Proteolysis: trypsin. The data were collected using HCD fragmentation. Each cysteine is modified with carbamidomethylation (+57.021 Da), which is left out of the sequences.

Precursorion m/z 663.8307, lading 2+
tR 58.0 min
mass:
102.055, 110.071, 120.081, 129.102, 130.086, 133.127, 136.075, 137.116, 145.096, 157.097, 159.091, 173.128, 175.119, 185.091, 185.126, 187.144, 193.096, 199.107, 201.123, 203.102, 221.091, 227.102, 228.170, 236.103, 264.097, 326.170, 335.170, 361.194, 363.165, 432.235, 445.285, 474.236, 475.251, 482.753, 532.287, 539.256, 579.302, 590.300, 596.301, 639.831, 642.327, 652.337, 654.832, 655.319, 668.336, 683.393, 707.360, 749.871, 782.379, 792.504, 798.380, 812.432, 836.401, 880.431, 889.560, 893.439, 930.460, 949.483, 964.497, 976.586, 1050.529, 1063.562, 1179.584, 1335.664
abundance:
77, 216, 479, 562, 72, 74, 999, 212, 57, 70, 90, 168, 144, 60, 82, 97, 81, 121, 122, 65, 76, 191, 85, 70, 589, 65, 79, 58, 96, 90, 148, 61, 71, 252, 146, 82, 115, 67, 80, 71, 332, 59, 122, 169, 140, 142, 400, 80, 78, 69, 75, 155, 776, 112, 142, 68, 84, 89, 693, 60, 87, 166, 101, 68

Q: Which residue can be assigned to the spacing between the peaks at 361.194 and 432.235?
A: Subtraction gives 71.041, which matches the residue mass of alanine (A) (71.037).

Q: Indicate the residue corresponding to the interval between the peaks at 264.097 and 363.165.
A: Here the gap is 99.068, a match for valine (V) with its residue mass of 99.068.

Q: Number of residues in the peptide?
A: It contains 10 residues.

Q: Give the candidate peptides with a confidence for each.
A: [+43.0058]-GYVKEQFAWR
Assignment confidence: near certain, 99%

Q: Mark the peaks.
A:
136.075: Imm-Y
836.401: y6
964.497: y7
264.097: b2
120.081: Imm-F
707.360: y5
482.753: y7(2+)
655.319: p-NH3(2+)
1063.562: y8
532.287: y8(2+)
175.119: y1
654.832: p-H2O(2+)
579.302: y4
363.165: b3
159.091: Imm-W
432.235: y3
228.170: internal VK
335.170: a3
102.055: Imm-E
236.103: a2
474.236: b4-NH3
361.194: y2

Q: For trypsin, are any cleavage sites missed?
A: The enzyme failed to cut after K4, giving a count of 1.

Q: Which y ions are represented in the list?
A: y1, y2, y3, y4, y5, y6, y7 and y8.